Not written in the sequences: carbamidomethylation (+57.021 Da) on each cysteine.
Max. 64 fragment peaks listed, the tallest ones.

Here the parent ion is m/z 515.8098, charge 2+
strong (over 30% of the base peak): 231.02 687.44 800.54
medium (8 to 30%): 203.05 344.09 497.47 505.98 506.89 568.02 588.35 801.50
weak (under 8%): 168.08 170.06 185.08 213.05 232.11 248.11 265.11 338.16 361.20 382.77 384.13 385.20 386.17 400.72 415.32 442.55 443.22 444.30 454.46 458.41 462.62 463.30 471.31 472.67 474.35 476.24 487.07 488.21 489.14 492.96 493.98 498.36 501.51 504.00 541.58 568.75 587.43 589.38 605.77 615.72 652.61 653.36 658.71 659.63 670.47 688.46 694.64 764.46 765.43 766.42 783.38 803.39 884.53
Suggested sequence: TELVNILTK - near certain
Formula: C46H83N11O15; Error: -1.9 ppm; Intensity explained: 68%; Backbone bonds with an ion: 6 of 8; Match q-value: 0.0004; Residues whose order the peaks leave open: T1-E2, T8-K9
Labelled peaks: y2+ +TK 248.11, y3+ +L 361.20, y4+ +I 474.35, y5+ +N 588.35, y6+ +V 687.44, y7+ +L 800.54, y7++ 400.72, b2+ +TE 231.02, b3+ +L 344.09, b4+ +V 443.22, b7+ +NIL 783.38, b7-H2O+ 765.43, a2+ 203.05, precursor-H2O++ 506.89, b4+ M+1 444.30, y5+ M+1 589.38, y6+ M+1 688.46, y7+ M+1 801.50

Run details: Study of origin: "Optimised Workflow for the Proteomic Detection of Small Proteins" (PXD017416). This sample is of Bacillus subtilis subsp. subtilis str. 168 origin. It compares small protein enrichment on small-pore solid phase material, alternative proteases to trypsin (Lys-C, Arg-C, chymotrypsin) and a proteogenomic search database, and applies the protocol to cells grown under 14 conditions. Conditions of this sample: strain: 168 trp+; material: cells (intracellular proteins); extract: Lys-C digest; method: LTQ Orbitrap Elite, CID. Protein digestion was performed with trypsin. Acquired with CID fragmentation. MS2 resolution: low (0.5 m/z tolerance).